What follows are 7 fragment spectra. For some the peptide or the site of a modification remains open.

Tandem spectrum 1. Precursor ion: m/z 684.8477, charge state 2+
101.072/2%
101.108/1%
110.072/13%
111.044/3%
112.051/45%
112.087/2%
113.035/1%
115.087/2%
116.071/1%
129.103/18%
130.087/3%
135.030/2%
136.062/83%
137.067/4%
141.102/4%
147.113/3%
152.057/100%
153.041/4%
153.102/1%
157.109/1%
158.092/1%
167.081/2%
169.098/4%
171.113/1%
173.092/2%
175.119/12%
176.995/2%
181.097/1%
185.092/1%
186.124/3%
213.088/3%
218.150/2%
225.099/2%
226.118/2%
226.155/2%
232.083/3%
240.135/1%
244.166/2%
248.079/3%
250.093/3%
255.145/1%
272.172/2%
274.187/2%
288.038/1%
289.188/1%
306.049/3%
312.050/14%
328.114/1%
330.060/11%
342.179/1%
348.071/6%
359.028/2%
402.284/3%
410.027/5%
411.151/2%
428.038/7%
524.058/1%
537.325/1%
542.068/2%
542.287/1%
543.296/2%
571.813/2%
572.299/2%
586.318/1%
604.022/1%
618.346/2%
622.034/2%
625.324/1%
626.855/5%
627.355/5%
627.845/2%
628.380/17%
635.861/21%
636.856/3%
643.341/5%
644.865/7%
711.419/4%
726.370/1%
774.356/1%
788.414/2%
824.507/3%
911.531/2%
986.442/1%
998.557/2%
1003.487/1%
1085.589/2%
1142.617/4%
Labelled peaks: 175.119 [y1 +R], 274.187 [y2 +V], 402.284 [y3 +K], 628.380 [y5 +PE], 186.124 [b2 +KG], 157.109 [y1-H2O], 158.092 [y1-NH3], 711.419 [y6-H3PO4], 824.507 [y7-H3PO4], 911.531 [y8-H3PO4], 998.557 [y9-H3PO4], 1085.589 [y10-H3PO4], 543.296 [y10-H3PO4++], 1142.617 [y11-H3PO4], 571.813 [y11-H3PO4++], 169.098 [b2-NH3], 255.145 [b3-H2O], 342.179 [b4-H2O], 542.287 [b6-H2O], 643.341 [b7-H3PO4], 101.108 [a1], 635.861 [parent-H3PO4++], 112.087 [R-NH3 immonium]
Putative peptide: KGSSSLT[Phospho]PEKVR
Estimated probability: 90%
PTMs: phosphorylation on T7 | Molecular formula: C54H98N17O22P | Taxon: Neurospora crassa

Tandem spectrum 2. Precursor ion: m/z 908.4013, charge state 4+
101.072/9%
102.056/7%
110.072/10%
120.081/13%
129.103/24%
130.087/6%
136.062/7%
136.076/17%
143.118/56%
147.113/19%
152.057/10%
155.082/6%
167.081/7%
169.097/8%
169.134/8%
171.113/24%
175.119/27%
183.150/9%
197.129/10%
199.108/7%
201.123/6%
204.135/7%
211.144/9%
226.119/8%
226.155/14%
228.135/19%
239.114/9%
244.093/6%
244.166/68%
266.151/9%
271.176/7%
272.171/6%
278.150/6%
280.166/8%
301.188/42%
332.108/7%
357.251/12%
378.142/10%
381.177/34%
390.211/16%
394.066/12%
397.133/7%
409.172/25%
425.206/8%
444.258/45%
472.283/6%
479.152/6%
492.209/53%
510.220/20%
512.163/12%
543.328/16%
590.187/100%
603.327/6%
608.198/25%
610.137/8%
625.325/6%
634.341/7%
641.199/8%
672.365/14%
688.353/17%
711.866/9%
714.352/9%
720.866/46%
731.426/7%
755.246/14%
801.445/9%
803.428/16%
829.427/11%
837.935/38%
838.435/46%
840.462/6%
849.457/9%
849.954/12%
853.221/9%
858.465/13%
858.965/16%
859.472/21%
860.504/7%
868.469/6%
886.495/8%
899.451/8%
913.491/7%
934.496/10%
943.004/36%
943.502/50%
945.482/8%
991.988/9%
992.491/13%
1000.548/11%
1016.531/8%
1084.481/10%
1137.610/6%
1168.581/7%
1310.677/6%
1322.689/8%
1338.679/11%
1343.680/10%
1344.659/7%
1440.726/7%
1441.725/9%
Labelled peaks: 147.113 [y1 +K], 244.166 [y2 +P], 357.251 [y3 +L], 472.283 [y4 +D], 688.353 [y6 +SE], 801.445 [y7 +L], 1016.531 [y9 +SQ], 1343.680 [y12 +PTE], 1440.726 [y13 +P], 720.866 [y13++], 171.113 [b2 +GI], 228.135 [b3 +G], 714.352 [b8], 129.103 [y1-H2O], 130.087 [y1-NH3], 226.155 [y2-H2O], 711.866 [y13-H2O++], 625.325 [b15-H3PO4++], 143.118 [a2], 226.119 [PGA internal], 244.093 [AGD internal], 332.108 [SED internal], 425.206 [PPTE internal], 101.072 [Q immonium], 102.056 [E immonium], 1441.725 [y13 isotope]
Putative peptide: GIGAGDSRPGAS[Phospho]LGAAPDSDDENPPTESQLSEDLPK
Estimated probability: 40%
Alternatives: GIGAGDSRPGASLGAAPDS[Phospho]DDENPPTESQLSEDLPK, 30%; GIGAGDS[Phospho]RPGASLGAAPDSDDENPPTESQLSEDLPK, 15%
The doubt is over which residue is modified.
Taxon: Neurospora crassa

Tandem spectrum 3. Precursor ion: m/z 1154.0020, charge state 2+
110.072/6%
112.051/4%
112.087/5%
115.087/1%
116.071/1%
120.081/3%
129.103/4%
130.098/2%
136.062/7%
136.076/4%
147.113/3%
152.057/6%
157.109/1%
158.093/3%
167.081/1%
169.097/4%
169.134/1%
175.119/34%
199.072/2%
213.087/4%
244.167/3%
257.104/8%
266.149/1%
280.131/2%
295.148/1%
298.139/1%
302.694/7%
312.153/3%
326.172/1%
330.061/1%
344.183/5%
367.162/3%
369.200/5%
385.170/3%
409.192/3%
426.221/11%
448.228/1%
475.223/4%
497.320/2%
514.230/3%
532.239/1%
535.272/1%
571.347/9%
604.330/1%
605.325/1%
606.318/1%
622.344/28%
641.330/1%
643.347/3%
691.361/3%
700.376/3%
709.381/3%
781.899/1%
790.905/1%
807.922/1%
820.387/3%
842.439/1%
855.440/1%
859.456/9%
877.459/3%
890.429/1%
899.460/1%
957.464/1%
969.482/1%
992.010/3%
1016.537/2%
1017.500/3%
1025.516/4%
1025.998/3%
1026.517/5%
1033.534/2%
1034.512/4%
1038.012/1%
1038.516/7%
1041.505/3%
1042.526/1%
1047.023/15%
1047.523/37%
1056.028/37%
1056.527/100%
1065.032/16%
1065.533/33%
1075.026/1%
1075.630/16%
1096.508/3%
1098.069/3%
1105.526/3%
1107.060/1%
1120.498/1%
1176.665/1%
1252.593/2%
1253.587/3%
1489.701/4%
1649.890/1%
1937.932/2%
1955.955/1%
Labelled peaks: 175.119 [y1 +R], 369.200 [y3 +GH], 426.221 [y4 +G], 622.344 [y6 +PV], 157.109 [y1-H2O], 158.093 [y1-NH3], 295.148 [y2-NH3], 409.192 [y4-NH3], 605.325 [y6-NH3], 691.361 [y7-H3PO4], 859.456 [y9-H3PO4], 199.072 [b2-H2O], 298.139 [b3-H2O], 385.170 [b4-H3PO4], 532.239 [b5-H3PO4], 1096.508 [b10-H3PO4], 1252.593 [b11-H3PO4], 448.228 [PVGGH internal], 110.072 [H immonium], 112.087 [R-NH3 immonium], 120.081 [F immonium], 136.076 [Y immonium]
Putative peptide: ESVS[Phospho]FYNTVSRPAS[Phospho]PVGGHR
Estimated probability: 35%
Alternatives: ES[Phospho]VSFYNTVSRPAS[Phospho]PVGGHR, 25%; ESVSFYNTVS[Phospho]RPAS[Phospho]PVGGHR, 5%; ESVS[Phospho]FYNTVS[Phospho]RPASPVGGHR, 5%
The doubt is over which residue is modified.

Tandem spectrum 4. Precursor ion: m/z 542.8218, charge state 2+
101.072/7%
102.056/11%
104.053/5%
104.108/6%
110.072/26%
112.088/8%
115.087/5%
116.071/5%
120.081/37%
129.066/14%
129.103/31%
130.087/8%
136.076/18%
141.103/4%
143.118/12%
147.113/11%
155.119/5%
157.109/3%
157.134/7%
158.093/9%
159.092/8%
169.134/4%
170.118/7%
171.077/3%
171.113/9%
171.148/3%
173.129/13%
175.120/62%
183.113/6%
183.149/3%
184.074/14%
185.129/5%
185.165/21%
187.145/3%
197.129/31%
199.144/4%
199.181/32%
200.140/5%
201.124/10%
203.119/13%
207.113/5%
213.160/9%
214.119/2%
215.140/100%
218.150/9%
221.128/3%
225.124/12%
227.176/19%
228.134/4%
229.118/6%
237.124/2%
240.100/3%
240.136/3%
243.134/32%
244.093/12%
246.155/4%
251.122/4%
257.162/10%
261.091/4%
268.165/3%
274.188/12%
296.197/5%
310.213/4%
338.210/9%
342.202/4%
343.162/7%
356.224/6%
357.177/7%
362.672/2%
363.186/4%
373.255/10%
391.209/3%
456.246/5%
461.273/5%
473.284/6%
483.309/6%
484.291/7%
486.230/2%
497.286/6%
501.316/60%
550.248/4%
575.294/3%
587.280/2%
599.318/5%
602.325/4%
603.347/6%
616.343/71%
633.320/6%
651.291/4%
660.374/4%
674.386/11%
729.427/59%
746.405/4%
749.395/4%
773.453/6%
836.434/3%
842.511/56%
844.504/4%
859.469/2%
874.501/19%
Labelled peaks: 175.120 [y1 +R], 274.188 [y2 +V], 373.255 [y3 +V], 501.316 [y4 +Q], 616.343 [y5 +D], 729.427 [y6 +L], 842.511 [y7 +L], 243.134 [b2 +EI], 157.109 [y1-H2O], 158.093 [y1-NH3], 257.162 [y2-NH3], 484.291 [y4-NH3], 599.318 [y5-NH3], 225.124 [b2-H2O], 338.210 [b3-H2O], 102.056 [a1], 215.140 [a2], 171.148 [VV-CO internal], 199.144 [VV internal], 199.181 [IL-CO internal], 200.140 [QV-CO internal], 201.124 [LD-CO internal], 227.176 [IL internal], 228.134 [QV internal], 229.118 [LD internal], 244.093 [DQ internal], 342.202 [LLD internal], 343.162 [DQV internal], 357.177 [LDQ internal], 456.246 [LDQV internal], 101.072 [Q immonium], 112.088 [R-NH3 immonium]
Putative peptide: EILLDQVVR
Estimated probability: 99%
PTMs: none | Molecular formula: C48H85N13O15 | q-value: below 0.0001 | Taxon: Neurospora crassa

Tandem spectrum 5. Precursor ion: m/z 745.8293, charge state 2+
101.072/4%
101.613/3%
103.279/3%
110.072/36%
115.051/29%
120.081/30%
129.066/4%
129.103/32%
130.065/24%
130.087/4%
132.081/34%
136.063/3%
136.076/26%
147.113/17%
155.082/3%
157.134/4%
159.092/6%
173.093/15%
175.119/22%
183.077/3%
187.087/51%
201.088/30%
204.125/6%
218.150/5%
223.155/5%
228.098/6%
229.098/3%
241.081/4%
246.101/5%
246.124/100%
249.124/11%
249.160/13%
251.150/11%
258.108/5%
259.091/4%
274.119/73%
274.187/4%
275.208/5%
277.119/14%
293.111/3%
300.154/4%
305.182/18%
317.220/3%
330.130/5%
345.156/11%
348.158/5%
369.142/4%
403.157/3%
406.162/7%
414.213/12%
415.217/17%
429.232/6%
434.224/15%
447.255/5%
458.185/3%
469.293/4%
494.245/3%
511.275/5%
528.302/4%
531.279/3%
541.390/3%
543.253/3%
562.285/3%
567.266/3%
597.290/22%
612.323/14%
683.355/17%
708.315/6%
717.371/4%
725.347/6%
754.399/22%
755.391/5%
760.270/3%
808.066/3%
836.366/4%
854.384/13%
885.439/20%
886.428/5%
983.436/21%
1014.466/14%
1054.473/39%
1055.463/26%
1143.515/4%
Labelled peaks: 175.119 [y1 +R], 511.275 [y4 +HAQ], 612.323 [y5 +T], 683.355 [y6 +A], 754.399 [y7 +A], 885.439 [y8 +M], 1014.466 [y9 +E], 1143.515 [y10 +E], 201.088 [b2 +AE], 348.158 [b3 +F], 494.245 [y4-NH3], 434.224 [y8-H2O++], 183.077 [b2-H2O], 173.093 [a2], 406.162 [EFE internal], 101.072 [Q immonium], 110.072 [H immonium], 120.081 [F immonium]
Putative peptide: AEFEEMAATHAQR
Estimated probability: 90%
PTMs: none | Molecular formula: C62H95N19O22S | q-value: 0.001 | Taxon: Neurospora crassa

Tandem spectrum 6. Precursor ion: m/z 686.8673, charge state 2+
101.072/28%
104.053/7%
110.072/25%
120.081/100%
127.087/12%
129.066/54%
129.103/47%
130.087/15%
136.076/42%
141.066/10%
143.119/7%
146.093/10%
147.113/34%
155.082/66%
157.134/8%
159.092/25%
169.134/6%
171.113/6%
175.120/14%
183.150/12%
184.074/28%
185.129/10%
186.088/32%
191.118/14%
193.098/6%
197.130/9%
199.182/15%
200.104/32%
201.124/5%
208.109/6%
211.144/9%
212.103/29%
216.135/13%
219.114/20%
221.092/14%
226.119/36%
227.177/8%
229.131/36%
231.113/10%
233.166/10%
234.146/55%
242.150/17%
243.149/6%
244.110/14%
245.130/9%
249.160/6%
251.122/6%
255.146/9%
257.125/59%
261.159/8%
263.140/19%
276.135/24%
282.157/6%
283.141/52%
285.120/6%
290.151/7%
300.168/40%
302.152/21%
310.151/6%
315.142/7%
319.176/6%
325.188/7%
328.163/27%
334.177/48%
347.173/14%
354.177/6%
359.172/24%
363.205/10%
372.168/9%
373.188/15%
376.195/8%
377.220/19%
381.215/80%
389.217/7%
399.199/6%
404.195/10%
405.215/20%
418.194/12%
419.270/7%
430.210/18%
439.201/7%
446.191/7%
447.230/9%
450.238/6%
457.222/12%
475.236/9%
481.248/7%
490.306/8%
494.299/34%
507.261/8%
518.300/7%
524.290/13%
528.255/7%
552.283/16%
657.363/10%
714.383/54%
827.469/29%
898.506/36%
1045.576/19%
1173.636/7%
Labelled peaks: 147.113 [y1 +K], 234.146 [y2 +S], 381.215 [y3 +F], 494.299 [y4 +I], 657.363 [y5 +Y], 714.383 [y6 +G], 827.469 [y7 +L], 898.506 [y8 +A], 1045.576 [y9 +F], 1173.636 [y11 +GA], 129.066 [b2 +AG], 200.104 [b3 +A], 257.125 [b4 +G], 328.163 [b5 +A], 475.236 [b6 +F], 129.103 [y1-H2O], 130.087 [y1-NH3], 216.135 [y2-H2O], 363.205 [y3-H2O], 310.151 [b5-H2O], 457.222 [b6-H2O], 528.255 [b7-H2O], 101.072 [a2], 229.131 [a4], 300.168 [a5], 143.119 [LG-CO internal], 157.134 [AL-CO internal], 171.113 [LG internal], 185.129 [AL internal], 186.088 [GAG internal], 191.118 [AF-CO internal], 193.098 [GY-CO internal], 219.114 [AF internal], 221.092 [GY internal], 233.166 [IF-CO internal], 242.150 [ALG internal], 261.159 [IF internal], 276.135 [GAF internal], 290.151 [AFA internal], 334.177 [LGY internal], 347.173 [AGAF internal], 389.217 [FALG internal], 405.215 [ALGY internal], 481.248 [GYIF internal], 120.081 [F immonium], 136.076 [Y immonium]
Putative peptide: AGAGAFALGYIFSK
Estimated probability: 99%
PTMs: none | Molecular formula: C66H97N15O17 | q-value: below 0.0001 | Taxon: Neurospora crassa

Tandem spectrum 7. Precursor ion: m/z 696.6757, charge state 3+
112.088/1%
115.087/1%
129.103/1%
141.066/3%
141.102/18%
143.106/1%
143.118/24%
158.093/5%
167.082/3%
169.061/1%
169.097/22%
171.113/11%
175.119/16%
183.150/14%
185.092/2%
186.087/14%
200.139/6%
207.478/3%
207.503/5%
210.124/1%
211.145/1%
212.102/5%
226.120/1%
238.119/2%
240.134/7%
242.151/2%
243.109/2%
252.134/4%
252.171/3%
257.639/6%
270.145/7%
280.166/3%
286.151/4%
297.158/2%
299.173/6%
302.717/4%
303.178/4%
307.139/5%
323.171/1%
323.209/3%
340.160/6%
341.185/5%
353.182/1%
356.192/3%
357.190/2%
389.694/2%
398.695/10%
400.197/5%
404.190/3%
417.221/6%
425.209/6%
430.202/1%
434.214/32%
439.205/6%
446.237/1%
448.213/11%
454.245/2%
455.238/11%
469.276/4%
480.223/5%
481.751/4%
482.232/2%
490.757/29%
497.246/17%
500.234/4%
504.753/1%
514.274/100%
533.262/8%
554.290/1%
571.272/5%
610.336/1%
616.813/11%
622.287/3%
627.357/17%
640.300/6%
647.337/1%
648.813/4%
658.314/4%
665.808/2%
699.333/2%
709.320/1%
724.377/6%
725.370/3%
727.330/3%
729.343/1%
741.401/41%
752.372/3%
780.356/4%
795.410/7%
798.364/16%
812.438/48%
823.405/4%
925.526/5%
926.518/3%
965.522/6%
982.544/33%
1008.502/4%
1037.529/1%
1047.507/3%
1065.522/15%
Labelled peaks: 175.119 [y1 +R], 303.178 [y2 +Q], 417.221 [y3 +N], 514.274 [y4 +P], 257.639 [y4++], 627.357 [y5 +L], 741.401 [y6 +N], 812.438 [y7 +A], 925.526 [y8 +I], 982.544 [y9 +G], 169.097 [b2 +AP], 240.134 [b3 +A], 341.185 [b4 +T], 571.272 [b6 +TE], 729.343 [b8 +SA], 158.093 [y1-NH3], 286.151 [y2-NH3], 400.197 [y3-NH3], 497.246 [y4-NH3], 610.336 [y5-NH3], 724.377 [y6-NH3], 795.410 [y7-NH3], 965.522 [y9-NH3], 323.171 [b4-H2O], 640.300 [b7-H2O], 798.364 [b9-H3PO4], 1008.502 [b11-H3PO4], 1065.522 [b12-H3PO4], 141.102 [a2], 143.118 [IG-CO internal], 171.113 [IG internal], 183.150 [PI-CO internal], 186.087 [AN internal], 211.145 [PI internal], 212.102 [PN internal], 242.151 [GIA internal], 243.109 [NQ internal], 252.134 [PAT-H2O internal], 270.145 [PAT internal], 299.173 [IAN internal], 340.160 [PNQ internal], 356.192 [GIAN internal], 500.234 [PATTE internal], 112.088 [R-NH3 immonium]
Putative peptide: APATTESAS[Phospho]PIGIANLPNQR
Estimated probability: 98%
PTMs: phosphorylation on S9 | Molecular formula: C85H143N26O33P | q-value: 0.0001 | Taxon: Neurospora crassa

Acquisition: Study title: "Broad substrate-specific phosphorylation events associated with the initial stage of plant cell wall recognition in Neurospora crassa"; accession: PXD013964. The sample was prepared from Neurospora crassa. Cleavage enzyme: trypsin. Instrument of acquisition: Q Exactive.